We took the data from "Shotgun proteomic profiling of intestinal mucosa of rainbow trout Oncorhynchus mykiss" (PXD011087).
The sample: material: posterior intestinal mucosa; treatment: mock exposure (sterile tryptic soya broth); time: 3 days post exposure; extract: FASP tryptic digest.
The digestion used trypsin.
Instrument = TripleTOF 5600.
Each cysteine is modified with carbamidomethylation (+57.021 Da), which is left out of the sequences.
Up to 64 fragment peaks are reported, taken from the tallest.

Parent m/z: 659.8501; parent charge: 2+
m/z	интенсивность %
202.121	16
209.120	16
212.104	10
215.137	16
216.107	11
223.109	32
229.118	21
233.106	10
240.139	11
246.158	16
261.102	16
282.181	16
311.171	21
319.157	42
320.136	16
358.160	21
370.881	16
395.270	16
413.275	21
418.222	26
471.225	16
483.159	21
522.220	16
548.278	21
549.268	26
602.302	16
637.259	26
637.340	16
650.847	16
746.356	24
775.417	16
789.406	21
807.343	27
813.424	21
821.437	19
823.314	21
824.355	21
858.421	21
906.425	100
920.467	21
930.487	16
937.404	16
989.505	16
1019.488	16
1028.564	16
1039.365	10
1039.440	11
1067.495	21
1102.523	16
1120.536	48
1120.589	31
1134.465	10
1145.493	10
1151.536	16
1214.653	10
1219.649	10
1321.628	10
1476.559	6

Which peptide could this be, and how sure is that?
VVTIVEEMVDGK
Match confidence: secure, 99%

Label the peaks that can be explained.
{"y3": 319.157, "y4": 418.222, "y5": 549.268, "y7": 807.343, "y8": 906.425, "y9": 1019.488, "y10": 1120.536, "b4": 413.275, "y10-H2O": 1102.523, "b3-H2O": 282.181, "b4-H2O": 395.270, "p-H2O^2": 650.847}

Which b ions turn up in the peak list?
b4.

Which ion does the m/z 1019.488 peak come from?
Ion: y9. m/z: 1019.488. Corresponds to the last 9 residues (IVEEMVDGK), charge 1+.